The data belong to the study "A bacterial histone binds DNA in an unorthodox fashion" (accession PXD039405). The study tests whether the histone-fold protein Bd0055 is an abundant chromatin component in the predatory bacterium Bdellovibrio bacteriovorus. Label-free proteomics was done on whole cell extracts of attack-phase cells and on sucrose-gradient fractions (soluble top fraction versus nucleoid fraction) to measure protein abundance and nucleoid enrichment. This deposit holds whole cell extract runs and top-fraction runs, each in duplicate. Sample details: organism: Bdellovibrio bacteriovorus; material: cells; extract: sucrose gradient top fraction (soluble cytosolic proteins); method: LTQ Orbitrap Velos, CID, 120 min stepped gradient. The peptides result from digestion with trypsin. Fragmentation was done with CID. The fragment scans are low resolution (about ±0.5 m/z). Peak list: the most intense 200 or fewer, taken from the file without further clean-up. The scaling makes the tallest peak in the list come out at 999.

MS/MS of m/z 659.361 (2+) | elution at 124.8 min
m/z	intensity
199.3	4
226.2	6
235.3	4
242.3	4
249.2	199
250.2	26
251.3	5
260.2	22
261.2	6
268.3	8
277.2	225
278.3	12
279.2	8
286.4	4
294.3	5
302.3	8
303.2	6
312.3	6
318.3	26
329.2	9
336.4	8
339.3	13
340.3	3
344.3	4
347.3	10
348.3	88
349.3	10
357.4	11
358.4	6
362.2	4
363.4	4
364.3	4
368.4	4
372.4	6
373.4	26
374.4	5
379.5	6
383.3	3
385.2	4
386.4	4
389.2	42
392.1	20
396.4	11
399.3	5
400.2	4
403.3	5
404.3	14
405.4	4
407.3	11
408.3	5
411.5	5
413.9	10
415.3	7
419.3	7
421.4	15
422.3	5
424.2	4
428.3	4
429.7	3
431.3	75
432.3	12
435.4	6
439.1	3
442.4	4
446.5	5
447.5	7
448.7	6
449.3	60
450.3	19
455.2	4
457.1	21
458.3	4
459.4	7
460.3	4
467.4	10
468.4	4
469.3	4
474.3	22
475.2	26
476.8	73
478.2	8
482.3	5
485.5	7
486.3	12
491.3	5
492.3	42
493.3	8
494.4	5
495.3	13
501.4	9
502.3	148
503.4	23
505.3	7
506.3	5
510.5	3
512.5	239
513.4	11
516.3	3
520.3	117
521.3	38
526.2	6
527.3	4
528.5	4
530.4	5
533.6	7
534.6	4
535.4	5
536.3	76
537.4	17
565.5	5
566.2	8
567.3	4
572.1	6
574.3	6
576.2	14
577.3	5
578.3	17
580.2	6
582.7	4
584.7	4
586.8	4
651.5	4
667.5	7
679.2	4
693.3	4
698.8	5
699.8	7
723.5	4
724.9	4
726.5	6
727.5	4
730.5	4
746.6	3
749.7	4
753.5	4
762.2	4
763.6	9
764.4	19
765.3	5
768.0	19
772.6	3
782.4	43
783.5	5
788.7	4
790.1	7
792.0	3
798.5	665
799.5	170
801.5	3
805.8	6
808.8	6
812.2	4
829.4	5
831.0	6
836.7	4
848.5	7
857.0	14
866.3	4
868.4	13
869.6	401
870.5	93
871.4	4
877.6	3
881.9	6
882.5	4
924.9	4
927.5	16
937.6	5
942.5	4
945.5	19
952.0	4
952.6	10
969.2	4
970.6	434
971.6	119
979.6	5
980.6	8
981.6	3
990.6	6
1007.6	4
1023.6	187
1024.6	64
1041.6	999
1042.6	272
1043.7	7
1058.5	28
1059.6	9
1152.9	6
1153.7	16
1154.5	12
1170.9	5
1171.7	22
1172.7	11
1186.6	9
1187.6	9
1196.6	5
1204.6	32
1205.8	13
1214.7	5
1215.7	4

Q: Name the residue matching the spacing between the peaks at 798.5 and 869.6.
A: Observed difference: 71.1. Matching residue: alanine (A). Residue mass: 71.0.

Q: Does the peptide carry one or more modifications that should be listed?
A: The answer is no.

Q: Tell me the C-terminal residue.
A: Residue: lysine (K).

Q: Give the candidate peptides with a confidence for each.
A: LYATAFDYLLK
Confidence: 0.99

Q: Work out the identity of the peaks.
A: y(2) 260.2 | y(3) 373.4 | y(4) 536.3 | y(6) 798.5 | y(7) 869.6 | y(8) 970.6 | y(9) 1041.6 | y(10) 1204.6 | b(2) 277.2 | b(3) 348.3 | b(4) 449.3 | b(5) 520.3 | b(7) 782.4 | b(9) 1058.5 | b(10) 1171.7 | y(8)-H2O²⁺ 476.8 | y(9)-H2O 1023.6 | y(9)-H2O²⁺ 512.5 | b(4)-H2O 431.3 | b(5)-H2O 502.3 | a(2) 249.2 | a(5) 492.3 | y(3)+i 374.4 | b(4)-H2O+i 432.3 | b(4)+i 450.3 | b(5)-H2O+i 503.4 | y(4)+i 537.4 | b(7)+i 783.5 | y(6)+i 799.5 | y(7)+i 870.5 | y(8)+i 971.6 | y(9)+i 1042.6 | b(9)+i 1059.6 | b(10)+i 1172.7 | y(10)+i 1205.8

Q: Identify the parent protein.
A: Fe-S metabolism protein SufE (B9G79_09280, A0A1Z3N8K4, Bdellovibrio bacteriovorus), residues 131 to 141 (other genes whose proteins hold it: 2).

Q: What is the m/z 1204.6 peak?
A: m/z 1204.6 = y(10); the last 10 residues (YATAFDYLLK), charge 1+.